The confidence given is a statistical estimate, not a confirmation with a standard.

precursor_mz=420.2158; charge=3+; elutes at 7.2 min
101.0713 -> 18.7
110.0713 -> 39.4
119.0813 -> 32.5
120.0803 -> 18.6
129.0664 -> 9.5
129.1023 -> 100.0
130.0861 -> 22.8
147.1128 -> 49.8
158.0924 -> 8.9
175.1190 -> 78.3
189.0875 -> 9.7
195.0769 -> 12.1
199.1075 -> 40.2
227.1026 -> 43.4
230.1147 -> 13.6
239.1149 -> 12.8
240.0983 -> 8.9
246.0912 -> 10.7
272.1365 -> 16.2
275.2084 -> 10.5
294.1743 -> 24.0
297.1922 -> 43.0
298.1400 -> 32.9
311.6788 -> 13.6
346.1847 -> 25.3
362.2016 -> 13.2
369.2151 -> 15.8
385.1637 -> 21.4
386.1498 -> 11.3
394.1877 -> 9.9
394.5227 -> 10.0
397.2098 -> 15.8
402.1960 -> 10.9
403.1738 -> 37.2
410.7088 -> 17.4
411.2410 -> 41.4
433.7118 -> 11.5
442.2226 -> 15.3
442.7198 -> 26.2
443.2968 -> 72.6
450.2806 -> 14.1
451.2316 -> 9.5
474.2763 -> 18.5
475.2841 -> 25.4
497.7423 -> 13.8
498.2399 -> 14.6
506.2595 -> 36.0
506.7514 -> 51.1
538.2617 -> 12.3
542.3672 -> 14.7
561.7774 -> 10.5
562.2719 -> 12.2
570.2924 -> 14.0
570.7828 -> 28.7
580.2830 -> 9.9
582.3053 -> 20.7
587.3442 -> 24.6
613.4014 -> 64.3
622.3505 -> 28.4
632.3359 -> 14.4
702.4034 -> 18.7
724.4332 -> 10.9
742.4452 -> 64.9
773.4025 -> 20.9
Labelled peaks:
ion	m/z
imm. Q	101.07
imm. H	110.07
imm. F	120.08
y1-H2O	129.10
y1-NH3	130.09
y1	147.11
b2	230.11
y4^2	294.17
y7-H2O^2	442.22
y7-NH3^2	442.72
y3	450.28
y7^2	451.23
y8-H2O^2	506.26
y8-NH3^2	506.75
y9-H2O^2	570.29
y9-NH3^2	570.78
y4	587.34
y6	773.40
Suggested sequence: TQQQADHFRK, 0.99
Modifications: none
Molecular formula: C53H83N19O17
Monoisotopic mass: 1257.6214 Da
Error: +3.3 ppm
Matched intensity: 33%
Bonds covered: 6 of 9
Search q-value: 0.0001
Protein: Uncharacterized protein (Amuc_0164, B2ULW4)
Location: 21-30
Measured neutral mass: 1257.626 Da

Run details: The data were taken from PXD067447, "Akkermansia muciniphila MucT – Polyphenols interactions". The sample was prepared from Akkermansia muciniphila ATCC BAA-835. Experimental condition: strain: MucT (ATCC BAA-835); material: cells; medium: basal medium; treatment: vehicle control; time: 12 h. Digestion of the proteins employed trypsin. MS/MS on Orbitrap Exploris 480, fragmentation by HCD.